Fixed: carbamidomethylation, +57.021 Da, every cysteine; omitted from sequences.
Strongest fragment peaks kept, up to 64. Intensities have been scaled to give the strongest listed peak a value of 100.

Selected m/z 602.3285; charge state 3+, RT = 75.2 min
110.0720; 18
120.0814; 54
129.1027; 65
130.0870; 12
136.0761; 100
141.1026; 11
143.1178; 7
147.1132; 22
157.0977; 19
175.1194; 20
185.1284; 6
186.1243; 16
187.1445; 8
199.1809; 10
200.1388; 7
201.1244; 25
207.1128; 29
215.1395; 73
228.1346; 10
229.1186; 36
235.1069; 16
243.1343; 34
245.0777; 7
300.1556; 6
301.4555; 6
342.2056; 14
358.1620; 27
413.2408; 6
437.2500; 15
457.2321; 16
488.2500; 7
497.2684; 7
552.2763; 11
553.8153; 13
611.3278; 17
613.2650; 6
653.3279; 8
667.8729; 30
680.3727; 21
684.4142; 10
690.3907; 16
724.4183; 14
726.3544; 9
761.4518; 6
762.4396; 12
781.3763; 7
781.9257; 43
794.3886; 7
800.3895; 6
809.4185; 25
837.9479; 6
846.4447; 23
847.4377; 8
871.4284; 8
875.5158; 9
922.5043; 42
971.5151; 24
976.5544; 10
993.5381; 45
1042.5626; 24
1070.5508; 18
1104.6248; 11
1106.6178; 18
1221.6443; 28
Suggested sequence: LEDLLDLALEKDYVR
Assignment confidence: 99%
Modifications: none
Chemical formula: C81H133N19O27
Monoisotopic mass: 1803.9618 Da
Precursor mass error: +1.0 ppm
Explained intensity: 59%
Cleavages seen: 13 of 14
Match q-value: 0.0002
Protein match: Alpha-amylase (amy2al2, Q6DHR7)
Protein's organism: Danio rerio
Neutral mass: 1803.964 Da
Identified fragments:
110.0720; 18 [n/a]
120.0814; 54 [n/a]
129.1027; 65 [n/a]
130.0870; 12 [n/a]
136.0761; 100 [immonium Y]
141.1026; 11 [n/a]
143.1178; 7 [n/a]
147.1132; 22 [n/a]
157.0977; 19 [n/a]
175.1194; 20 [y1]
185.1284; 6 [LA internal]
186.1243; 16 [n/a]
187.1445; 8 [n/a]
199.1809; 10 [n/a]
200.1388; 7 [n/a]
201.1244; 25 [DL-CO internal]
207.1128; 29 [n/a]
215.1395; 73 [a2]
228.1346; 10 [n/a]
229.1186; 36 [DL internal]
235.1069; 16 [n/a]
243.1343; 34 [b2]
245.0777; 7 [ED internal]
300.1556; 6 [DLA internal]
301.4555; 6 [n/a]
342.2056; 14 [DLL internal]
358.1620; 27 [b3]
413.2408; 6 [LDLA internal]
437.2500; 15 [y3]
457.2321; 16 [DLLD internal]
488.2500; 7 [n/a]
497.2684; 7 [y8(2+)]
552.2763; 11 [y4]
553.8153; 13 [y9(2+)]
611.3278; 17 [y10(2+)]
613.2650; 6 [n/a]
653.3279; 8 [n/a]
667.8729; 30 [y11(2+)]
680.3727; 21 [y5]
684.4142; 10 [n/a]
690.3907; 16 [n/a]
724.4183; 14 [y12(2+)]
726.3544; 9 [n/a]
761.4518; 6 [n/a]
762.4396; 12 [n/a]
781.3763; 7 [n/a]
781.9257; 43 [y13(2+)]
794.3886; 7 [n/a]
800.3895; 6 [n/a]
809.4185; 25 [y6]
837.9479; 6 [y14-NH3(2+)]
846.4447; 23 [y14(2+)]
847.4377; 8 [n/a]
871.4284; 8 [n/a]
875.5158; 9 [n/a]
922.5043; 42 [y7]
971.5151; 24 [n/a]
976.5544; 10 [n/a]
993.5381; 45 [y8]
1042.5626; 24 [n/a]
1070.5508; 18 [n/a]
1104.6248; 11 [n/a]
1106.6178; 18 [y9]
1221.6443; 28 [y10]

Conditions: The sample was taken from Danio rerio. Sample conditions: material: gastrointestinal tract. The protease here was trypsin. Spectra were acquired by HCD fragmentation; the instrument was Q Exactive HF.